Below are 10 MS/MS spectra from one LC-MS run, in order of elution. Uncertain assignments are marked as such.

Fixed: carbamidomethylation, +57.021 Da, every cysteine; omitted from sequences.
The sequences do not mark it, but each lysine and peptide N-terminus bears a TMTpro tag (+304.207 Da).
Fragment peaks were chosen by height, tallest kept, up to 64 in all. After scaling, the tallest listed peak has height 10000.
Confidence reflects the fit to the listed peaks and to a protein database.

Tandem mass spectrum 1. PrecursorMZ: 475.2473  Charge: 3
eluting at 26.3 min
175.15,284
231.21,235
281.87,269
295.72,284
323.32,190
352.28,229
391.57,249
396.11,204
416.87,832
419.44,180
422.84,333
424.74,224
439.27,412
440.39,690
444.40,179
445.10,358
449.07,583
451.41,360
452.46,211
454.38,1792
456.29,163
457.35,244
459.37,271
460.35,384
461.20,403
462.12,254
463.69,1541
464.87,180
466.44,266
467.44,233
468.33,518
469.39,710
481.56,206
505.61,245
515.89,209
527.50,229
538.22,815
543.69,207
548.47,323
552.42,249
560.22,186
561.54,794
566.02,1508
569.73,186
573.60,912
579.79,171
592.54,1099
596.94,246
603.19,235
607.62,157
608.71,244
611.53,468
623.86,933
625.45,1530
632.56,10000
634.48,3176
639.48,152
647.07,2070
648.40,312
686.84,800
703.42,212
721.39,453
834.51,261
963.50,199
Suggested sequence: RELEECQR
Confidence in the match: firm, 99%
PTMs: only the fixed ones; Cleavages seen: 7 of 7
Ion assignments: {"175.15": "y1+", "416.87": "b4++", "481.56": "b5++", "561.54": "b6++", "573.60": "b2-NH3+", "592.54": "y4+", "625.45": "b7++", "721.39": "y5+", "834.51": "y6+", "963.50": "y7+"}

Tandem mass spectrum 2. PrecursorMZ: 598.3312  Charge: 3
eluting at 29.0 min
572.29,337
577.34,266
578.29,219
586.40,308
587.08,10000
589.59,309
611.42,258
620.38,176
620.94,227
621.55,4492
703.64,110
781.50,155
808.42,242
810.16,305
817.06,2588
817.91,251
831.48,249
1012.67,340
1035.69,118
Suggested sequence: NSDPAKPGNER
Confidence in the match: fair, 65%
Ion assignments: {"572.29": "y5+", "587.08": "y8++", "611.42": "b6++", "621.55": "b3+", "810.16": "b10++"}

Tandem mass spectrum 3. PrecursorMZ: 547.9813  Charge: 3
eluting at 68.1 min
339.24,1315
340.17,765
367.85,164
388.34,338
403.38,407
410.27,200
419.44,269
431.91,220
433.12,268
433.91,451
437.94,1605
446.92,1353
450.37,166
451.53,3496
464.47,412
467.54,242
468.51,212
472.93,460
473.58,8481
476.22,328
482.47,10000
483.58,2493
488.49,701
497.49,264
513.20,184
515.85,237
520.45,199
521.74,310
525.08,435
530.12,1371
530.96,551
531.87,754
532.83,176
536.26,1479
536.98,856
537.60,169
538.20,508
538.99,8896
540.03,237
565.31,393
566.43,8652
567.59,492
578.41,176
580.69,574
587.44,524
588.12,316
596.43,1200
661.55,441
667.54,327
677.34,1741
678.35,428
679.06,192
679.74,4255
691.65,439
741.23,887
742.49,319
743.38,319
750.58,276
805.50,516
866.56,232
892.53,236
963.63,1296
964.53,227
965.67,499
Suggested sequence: SDALNSAIDK
Confidence in the match: good, 90%
PTMs: only the fixed ones; Cleavages seen: 6 of 9
Ion assignments: {"419.44": "y5++", "437.94": "b6-H2O++", "446.92": "b6++", "451.53": "y1+", "473.58": "b7-H2O++", "482.47": "b7++", "530.12": "b8-H2O++", "538.99": "b8++", "566.43": "y2+", "567.59": "y2+ M+1", "578.41": "b3+", "596.43": "b9++", "661.55": "y3-H2O+", "750.58": "y4+", "805.50": "b5+", "892.53": "b6+", "963.63": "b7+", "964.53": "b7+ M+1"}

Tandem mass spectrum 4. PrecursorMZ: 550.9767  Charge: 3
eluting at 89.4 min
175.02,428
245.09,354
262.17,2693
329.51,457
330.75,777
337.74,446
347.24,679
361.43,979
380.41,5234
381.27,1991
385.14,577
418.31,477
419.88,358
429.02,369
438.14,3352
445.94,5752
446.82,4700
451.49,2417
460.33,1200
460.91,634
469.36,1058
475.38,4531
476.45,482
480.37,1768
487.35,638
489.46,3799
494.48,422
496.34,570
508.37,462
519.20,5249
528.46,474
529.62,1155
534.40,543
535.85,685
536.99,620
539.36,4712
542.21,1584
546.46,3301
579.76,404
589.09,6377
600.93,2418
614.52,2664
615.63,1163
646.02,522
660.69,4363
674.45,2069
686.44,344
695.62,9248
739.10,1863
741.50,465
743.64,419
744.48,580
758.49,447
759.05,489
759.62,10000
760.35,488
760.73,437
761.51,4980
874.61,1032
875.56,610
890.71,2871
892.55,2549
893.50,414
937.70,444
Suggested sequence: IELVMSQANVSR
Confidence in the match: firm, 99%
PTMs: only the fixed ones; Cleavages seen: 9 of 11
Ion assignments: {"262.17": "y2+", "337.74": "y6++", "361.43": "y3+", "475.38": "y4+", "476.45": "y4+ M+1", "480.37": "b6-H2O++", "489.46": "b6++", "496.34": "y9++", "528.46": "y5-H2O+", "546.46": "y5+", "589.09": "b8++", "646.02": "b9++", "674.45": "y6+", "695.62": "b10++", "739.10": "b11++", "744.48": "y7-NH3+", "759.62": "b4+", "761.51": "y7+", "890.71": "b5+", "892.55": "y8+", "893.50": "y8+ M+1"}

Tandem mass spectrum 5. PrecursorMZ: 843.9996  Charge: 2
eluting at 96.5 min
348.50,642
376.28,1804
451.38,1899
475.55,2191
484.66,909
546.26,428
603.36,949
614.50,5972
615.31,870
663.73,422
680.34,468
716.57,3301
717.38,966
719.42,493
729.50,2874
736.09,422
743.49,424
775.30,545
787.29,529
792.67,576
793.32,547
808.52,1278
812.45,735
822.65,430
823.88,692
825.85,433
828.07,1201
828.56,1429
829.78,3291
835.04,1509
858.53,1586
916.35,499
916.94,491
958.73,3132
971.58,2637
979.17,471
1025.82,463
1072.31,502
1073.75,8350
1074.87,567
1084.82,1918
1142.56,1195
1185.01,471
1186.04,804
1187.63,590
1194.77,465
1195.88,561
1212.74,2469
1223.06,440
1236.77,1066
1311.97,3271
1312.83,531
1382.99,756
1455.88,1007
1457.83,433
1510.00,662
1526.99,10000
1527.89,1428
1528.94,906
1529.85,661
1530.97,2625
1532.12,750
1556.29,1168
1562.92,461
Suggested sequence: AVQLLEDYK
Confidence in the match: firm, 99%
PTMs: only the fixed ones; Cleavages seen: 8 of 8
Ion assignments: {"348.50": "a1+", "376.28": "b1+", "451.38": "y1+", "475.55": "b2+", "603.36": "b3+", "614.50": "y2+", "615.31": "y2+ M+1", "716.57": "b4+", "717.38": "b4+ M+1", "729.50": "y3+", "829.78": "b5+", "835.04": "precursor-H2O++", "858.53": "y4+", "958.73": "b6+", "971.58": "y5+", "1073.75": "b7+", "1074.87": "b7+ M+1", "1084.82": "y6+", "1194.77": "y7-H2O+", "1195.88": "y7-NH3+", "1212.74": "y7+", "1236.77": "b8+", "1311.97": "y8+", "1312.83": "y8+ M+1"}

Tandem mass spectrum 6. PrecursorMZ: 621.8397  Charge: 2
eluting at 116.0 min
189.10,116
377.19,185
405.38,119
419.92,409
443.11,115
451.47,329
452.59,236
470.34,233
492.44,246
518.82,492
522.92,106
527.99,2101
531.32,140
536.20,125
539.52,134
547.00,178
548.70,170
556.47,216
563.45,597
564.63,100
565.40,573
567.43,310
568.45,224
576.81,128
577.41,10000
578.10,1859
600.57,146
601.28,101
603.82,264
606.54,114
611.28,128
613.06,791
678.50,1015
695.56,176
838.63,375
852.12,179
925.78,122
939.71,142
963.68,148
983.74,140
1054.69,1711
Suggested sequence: FLICTDVA
Confidence in the match: firm, 99%
PTMs: only the fixed ones; Cleavages seen: 2 of 7
Ion assignments: {"613.06": "precursor-H2O++", "678.50": "b3+ or y6+", "838.63": "b4+", "1054.69": "b6+"}

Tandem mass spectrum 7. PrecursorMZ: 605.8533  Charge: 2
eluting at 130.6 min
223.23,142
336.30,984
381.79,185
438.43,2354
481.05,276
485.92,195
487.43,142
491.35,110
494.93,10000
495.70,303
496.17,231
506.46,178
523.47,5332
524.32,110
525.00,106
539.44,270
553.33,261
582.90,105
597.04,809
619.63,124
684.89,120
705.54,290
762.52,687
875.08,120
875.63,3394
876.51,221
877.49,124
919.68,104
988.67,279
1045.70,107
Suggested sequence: GETLGLIGF
Confidence in the match: firm, 99%
PTMs: only the fixed ones; Cleavages seen: 6 of 8
Ion assignments: {"223.23": "y2+", "336.30": "y3+", "491.35": "b2+", "597.04": "precursor-H2O++", "705.54": "b4+", "762.52": "b5+", "875.63": "b6+", "876.51": "b6+ M+1", "988.67": "b7+", "1045.70": "b8+"}

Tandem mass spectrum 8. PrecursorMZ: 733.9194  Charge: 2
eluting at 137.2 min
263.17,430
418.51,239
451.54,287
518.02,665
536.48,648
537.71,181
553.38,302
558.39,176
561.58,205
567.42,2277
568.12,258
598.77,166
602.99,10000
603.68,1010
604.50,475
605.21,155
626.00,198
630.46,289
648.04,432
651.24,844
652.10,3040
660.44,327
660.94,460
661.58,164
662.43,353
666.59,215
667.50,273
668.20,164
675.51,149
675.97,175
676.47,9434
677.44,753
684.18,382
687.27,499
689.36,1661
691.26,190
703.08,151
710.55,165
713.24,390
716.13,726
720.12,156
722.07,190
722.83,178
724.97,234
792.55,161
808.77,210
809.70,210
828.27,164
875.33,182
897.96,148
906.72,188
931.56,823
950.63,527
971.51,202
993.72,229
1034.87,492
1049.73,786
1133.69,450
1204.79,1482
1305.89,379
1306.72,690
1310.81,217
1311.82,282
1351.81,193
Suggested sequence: LGAVFNQVAFP
Confidence in the match: good, 90%
PTMs: only the fixed ones; Cleavages seen: 5 of 10
Ion assignments: {"263.17": "y2+", "418.51": "b1+", "724.97": "precursor-H2O++", "792.55": "b5+", "1049.73": "y10+", "1133.69": "b8+", "1204.79": "b9+", "1351.81": "b10+"}

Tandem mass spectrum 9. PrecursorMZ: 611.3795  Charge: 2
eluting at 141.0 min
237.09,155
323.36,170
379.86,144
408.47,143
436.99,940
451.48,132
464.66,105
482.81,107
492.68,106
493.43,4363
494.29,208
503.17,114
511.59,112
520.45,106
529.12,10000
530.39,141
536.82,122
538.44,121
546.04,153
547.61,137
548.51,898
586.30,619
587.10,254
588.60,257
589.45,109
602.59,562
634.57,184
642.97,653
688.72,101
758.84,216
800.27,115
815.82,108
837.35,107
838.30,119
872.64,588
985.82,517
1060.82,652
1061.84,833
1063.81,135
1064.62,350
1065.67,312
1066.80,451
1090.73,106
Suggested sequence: VALGLGGLAF
Confidence in the match: fair, 80%
Ion assignments: {"588.60": "b3+", "589.45": "b3+ M+1", "602.59": "precursor-H2O++", "758.84": "b5+", "872.64": "b7+", "985.82": "b8+"}

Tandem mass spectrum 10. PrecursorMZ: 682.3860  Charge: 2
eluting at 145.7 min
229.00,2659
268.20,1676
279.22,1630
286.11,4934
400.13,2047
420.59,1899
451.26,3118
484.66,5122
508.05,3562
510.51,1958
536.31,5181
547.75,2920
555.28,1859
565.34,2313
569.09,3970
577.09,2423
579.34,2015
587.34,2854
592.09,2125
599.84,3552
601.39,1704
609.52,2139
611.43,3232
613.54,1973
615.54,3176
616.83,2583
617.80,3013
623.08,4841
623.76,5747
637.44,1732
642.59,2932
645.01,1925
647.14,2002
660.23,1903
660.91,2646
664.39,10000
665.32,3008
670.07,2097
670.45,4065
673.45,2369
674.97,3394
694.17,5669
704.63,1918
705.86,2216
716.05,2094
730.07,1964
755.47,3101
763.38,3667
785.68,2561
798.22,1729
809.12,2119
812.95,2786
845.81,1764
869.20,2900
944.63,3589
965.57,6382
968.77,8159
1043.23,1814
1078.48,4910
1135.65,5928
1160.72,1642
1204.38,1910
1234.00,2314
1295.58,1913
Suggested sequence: ELMMGVLGPL
Confidence in the match: tentative, 55%
Ion assignments: {"229.00": "y2+", "268.20": "y3-H2O+", "286.11": "y3+", "555.28": "y6+", "660.23": "b3-H2O+", "673.45": "precursor-H2O++", "965.57": "b6+", "1078.48": "b7+", "1135.65": "b8+"}

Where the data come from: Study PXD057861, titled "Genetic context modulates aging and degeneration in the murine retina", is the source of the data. The biological source of the sample is Mus musculus. Protein cleavage by trypsin. Precursors were fragmented using CID; instrument: Orbitrap Eclipse. Fragments were measured at unit resolution, so match them within 0.5 m/z.